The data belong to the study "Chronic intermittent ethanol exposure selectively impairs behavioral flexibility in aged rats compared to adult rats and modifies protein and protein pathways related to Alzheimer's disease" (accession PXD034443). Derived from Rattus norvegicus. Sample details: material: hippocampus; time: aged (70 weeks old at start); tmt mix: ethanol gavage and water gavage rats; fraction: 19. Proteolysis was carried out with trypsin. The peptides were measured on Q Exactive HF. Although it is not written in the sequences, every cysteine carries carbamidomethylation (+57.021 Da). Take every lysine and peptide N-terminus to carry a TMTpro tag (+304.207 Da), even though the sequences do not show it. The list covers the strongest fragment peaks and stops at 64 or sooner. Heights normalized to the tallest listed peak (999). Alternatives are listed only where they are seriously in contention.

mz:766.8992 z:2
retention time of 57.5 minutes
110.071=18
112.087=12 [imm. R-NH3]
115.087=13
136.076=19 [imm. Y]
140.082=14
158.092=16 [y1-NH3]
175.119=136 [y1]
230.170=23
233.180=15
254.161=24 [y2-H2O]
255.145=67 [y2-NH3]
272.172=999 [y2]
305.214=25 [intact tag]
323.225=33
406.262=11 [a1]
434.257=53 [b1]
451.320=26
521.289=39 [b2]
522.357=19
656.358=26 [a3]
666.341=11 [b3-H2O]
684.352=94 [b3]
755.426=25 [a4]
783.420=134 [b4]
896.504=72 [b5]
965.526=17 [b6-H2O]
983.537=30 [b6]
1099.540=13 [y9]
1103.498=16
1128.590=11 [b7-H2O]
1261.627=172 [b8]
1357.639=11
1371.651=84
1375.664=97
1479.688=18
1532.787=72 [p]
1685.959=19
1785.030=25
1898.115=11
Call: ESYVLSYDPR, probability 99%
PTMs: only the fixed ones | Elemental formula: C63[13C]7H106N14[15N]2O22 | Monoisotopic mass: 1531.7843 Da | Protein: Endonuclease (Endog, A6JTV7) | Species: Rattus norvegicus | Precursor neutral mass: 1531.784 Da